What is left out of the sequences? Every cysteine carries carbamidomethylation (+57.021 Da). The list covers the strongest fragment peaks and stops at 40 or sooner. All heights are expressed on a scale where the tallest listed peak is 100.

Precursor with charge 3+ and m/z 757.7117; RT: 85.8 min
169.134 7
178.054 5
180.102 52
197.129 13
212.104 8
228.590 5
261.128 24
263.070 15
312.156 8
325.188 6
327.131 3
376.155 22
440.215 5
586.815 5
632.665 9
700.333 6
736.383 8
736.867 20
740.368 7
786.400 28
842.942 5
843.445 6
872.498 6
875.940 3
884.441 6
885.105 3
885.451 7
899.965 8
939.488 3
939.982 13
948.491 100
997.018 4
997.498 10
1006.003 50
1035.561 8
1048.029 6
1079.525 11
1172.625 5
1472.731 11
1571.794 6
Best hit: IM(+15.99)DPNIVGNEHYDVARGVQK, confident
Modifications: oxidation on M2; Mass error: +0.8 ppm; Intensity explained: 80%; Bond coverage: 10 of 19; Protein: ATP synthase F(1) complex catalytic subunit beta, mitochondrial (Atp5f1b, P56480); Protein positions: 407-426; Measured neutral mass: 2270.113 Da; Order taken from the database: G8-E10, D13-K20
Peak annotations:
169.134 7 ?
178.054 5 ?
180.102 52 ?
197.129 13 b2-CH4SO
212.104 8 int PN
228.590 5 ?
261.128 24 b2
263.070 15 int M(+15.99)D
312.156 8 b3-CH4SO
325.188 6 int PNI
327.131 3 int DPN
376.155 22 b3
440.215 5 int DPNI
586.815 5 y10^2
632.665 9 y17^3
700.333 6 b6
736.383 8 p-CH4SO^3
736.867 20 y13^2
740.368 7 ?
786.400 28 y14^2
842.942 5 y15^2
843.445 6 y15^2 13C
872.498 6 y8
875.940 3 ?
884.441 6 ?
885.105 3 ?
885.451 7 ?
899.965 8 y16^2
939.488 3 y17-H2O^2
939.982 13 y17-NH3^2
948.491 100 y17^2
997.018 4 ?
997.498 10 y18-NH3^2
1006.003 50 y18^2
1035.561 8 y9
1048.029 6 ?
1079.525 11 y19^2
1172.625 5 y10
1472.731 11 y13
1571.794 6 y14

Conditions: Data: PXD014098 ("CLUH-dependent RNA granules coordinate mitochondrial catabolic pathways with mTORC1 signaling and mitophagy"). The sample was obtained from Mus musculus. Conditions of this sample: material: primary hepatocytes; genotype: liver-specific Cluh knockout. The sample was digested using trypsin. Data were collected with HCD fragmentation on Q Exactive.